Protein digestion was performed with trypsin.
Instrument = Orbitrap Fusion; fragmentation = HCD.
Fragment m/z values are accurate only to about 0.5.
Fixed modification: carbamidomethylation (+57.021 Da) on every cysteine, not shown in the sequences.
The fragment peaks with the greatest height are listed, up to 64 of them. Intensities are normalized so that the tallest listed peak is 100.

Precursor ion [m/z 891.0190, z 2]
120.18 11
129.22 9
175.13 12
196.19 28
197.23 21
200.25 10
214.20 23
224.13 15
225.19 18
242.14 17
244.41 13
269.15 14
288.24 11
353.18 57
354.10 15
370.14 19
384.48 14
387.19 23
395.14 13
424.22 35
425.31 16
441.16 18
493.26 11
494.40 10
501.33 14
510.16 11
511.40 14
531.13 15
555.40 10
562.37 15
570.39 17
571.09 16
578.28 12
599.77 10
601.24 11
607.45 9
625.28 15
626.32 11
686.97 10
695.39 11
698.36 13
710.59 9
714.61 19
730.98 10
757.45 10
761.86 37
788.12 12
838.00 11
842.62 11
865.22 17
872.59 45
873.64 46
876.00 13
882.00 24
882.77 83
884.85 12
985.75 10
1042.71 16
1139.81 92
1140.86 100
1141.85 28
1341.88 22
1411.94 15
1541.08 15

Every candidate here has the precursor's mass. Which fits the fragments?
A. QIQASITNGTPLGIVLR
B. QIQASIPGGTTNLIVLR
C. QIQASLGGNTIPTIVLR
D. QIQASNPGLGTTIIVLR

D - QIQASNPGLGTTIIVLR.

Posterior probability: 99%
Peak annotations: 1139.81 -> y11 | 353.18 -> b3-NH3 | 872.59 -> y8 | 424.22 -> b4-NH3 | 882.00 -> parent-H2O^2 | 387.19 -> y3 | 214.20 -> a2 | 370.14 -> b3 | 714.61 -> y6 | 441.16 -> b4 | 225.19 -> b2-NH3 | 242.14 -> b2 | 570.39 -> y11^2 | 1042.71 -> y10 | 354.10 -> b3-NH3 M+1 | 1411.94 -> y14 | 224.13 -> b2-H2O | 625.28 -> b6-NH3 | 511.40 -> b5-NH3 | 175.13 -> y1 | 510.16 -> b5-H2O | 493.26 -> y9^2 | 288.24 -> y2 | 985.75 -> y9